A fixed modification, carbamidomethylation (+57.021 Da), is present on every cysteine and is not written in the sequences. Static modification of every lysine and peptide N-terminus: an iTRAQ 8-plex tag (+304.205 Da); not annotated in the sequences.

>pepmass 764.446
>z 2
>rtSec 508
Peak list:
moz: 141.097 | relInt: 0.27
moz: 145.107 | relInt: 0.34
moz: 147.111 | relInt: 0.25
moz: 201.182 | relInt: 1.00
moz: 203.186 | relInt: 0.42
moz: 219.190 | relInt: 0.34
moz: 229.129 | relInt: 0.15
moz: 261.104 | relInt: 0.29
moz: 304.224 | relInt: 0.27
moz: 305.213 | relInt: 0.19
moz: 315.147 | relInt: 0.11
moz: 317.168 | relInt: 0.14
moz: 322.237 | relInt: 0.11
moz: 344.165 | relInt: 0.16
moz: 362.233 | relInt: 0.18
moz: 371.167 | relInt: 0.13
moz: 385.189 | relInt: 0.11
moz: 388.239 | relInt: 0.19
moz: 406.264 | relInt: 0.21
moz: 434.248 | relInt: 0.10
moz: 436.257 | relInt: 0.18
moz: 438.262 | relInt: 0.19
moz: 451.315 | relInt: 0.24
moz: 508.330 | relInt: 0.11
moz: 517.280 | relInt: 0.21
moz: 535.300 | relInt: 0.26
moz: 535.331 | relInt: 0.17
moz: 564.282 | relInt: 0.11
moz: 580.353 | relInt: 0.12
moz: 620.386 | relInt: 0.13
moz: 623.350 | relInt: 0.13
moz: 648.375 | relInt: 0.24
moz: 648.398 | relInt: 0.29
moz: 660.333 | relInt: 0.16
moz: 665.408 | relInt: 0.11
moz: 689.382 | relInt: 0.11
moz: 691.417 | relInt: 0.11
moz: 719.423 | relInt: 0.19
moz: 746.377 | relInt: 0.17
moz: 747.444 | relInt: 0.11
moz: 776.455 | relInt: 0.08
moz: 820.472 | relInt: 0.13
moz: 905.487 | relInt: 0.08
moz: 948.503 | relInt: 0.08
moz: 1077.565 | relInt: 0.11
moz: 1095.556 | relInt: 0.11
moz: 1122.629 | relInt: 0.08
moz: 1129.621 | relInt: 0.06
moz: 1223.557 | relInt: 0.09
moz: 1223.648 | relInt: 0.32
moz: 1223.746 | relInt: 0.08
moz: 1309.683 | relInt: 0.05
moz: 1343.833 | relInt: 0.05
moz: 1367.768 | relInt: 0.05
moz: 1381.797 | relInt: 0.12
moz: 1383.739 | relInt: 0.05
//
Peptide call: TELATQEK [confident, 99%]
PTMs: only the fixed ones; Elemental formula: C52[13C]14H114N16[15N]2O22; Explained intensity: 20%; Backbone bonds with an ion: 7 of 7; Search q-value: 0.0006; From protein: Plectin (Plec, P30427); Position in protein: 2560-2567; Observed mass: 1526.877 Da; Order not fixed by the main ion series: none
Fragment ions:
ion	m/z
tag ion	305.21
b1	406.26
y1	451.32
b2	535.30
y2	580.35
a3	620.39
b3	648.40
b4	719.42
b5	820.47
b7	1077.57
y7	1122.63

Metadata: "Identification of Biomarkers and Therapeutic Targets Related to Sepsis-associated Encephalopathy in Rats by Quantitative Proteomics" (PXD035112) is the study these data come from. Source species: Rattus norvegicus. The study looks for brain proteins altered in sepsis-associated encephalopathy in a rat model. Rats got cecal ligation and puncture (CLP) or sham surgery, whole brains were taken 24 h later, and pooled brain lysates from both groups were compared by isobaric-labelled quantitative proteomics. The sample: strain: Sprague-Dawley; material: whole brain tissue; time: 24 h after surgery; mixed groups: cecal ligation and puncture sepsis and sham surgery. Digestion enzyme: trypsin. The peptides were measured on TripleTOF 5600.